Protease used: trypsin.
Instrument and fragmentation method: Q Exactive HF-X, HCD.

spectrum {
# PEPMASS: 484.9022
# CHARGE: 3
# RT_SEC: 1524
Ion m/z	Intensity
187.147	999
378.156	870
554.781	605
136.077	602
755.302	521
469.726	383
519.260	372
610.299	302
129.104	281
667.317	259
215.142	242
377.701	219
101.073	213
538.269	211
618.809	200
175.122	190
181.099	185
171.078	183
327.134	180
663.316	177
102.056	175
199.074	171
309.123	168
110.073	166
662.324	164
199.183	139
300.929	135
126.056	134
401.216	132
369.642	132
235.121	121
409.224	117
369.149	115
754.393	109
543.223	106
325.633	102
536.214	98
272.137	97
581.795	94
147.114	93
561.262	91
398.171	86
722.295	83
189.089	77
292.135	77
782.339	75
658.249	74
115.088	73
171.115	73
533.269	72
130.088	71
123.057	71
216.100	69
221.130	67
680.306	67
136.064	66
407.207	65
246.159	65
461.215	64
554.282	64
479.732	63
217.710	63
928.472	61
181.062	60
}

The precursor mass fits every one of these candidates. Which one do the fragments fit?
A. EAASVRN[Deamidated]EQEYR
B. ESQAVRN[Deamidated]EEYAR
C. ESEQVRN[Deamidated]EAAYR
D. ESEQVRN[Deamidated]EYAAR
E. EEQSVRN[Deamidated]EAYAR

The answer is ESQAVRN[Deamidated]EEYAR, option B.

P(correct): 0.99
Peak assignments: 175.12: y1, 246.16: y2, 409.22: y3, 538.27: y4, 667.32: y5, 782.34: y6, 469.73: y7^2, 519.26: y8^2, 554.78: y9^2, 618.81: y10^2, 662.32: y11^2, 461.22: y7-NH3^2, 610.30: y10-NH3^2, 199.07: b2-H2O, 327.13: b3-H2O, 398.17: b4-H2O, 102.06: a1, 189.09: a2, 101.07: imm(Q), 136.08: imm(Y)